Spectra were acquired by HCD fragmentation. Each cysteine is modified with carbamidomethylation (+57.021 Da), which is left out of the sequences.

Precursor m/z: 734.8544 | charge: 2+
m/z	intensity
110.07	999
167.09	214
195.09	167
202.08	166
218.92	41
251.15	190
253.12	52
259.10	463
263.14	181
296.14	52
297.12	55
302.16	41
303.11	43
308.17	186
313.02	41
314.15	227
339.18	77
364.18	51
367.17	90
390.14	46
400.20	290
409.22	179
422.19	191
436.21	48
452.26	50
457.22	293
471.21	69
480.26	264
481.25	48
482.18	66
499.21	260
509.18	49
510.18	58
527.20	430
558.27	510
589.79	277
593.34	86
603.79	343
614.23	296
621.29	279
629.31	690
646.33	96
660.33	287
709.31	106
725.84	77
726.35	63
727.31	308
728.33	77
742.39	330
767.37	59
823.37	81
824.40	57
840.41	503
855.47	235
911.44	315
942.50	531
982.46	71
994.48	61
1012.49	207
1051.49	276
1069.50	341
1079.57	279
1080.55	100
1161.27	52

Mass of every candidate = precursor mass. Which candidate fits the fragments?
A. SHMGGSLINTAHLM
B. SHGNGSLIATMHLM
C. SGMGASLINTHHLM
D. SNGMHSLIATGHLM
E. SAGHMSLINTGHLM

D fits best.

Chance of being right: 0.99
Labelled peaks:
110.07: imm H
167.09: int GH-CO
195.09: int GH
202.08: b2
251.15: int HL
259.10: b3
263.14: y2
296.14: int TGH
303.11: int NGM
308.17: int GHL
367.17: int ATGH
390.14: b4
400.20: y3
409.22: int TGHL
457.22: y4
499.21: a5
509.18: b5-H2O
510.18: b5-NH3
527.20: b5
558.27: y5
603.79: b12^2+
614.23: b6
629.31: y6
660.33: b13^2+
709.31: b7-H2O
725.84: parent-H2O^2+
726.35: parent-NH3^2+
727.31: b7
742.39: y7
823.37: b8-NH3
840.41: b8
855.47: y8
911.44: b9
942.50: y9
994.48: b10-H2O
1012.49: b10
1051.49: b11-H2O
1069.50: b11
1079.57: y10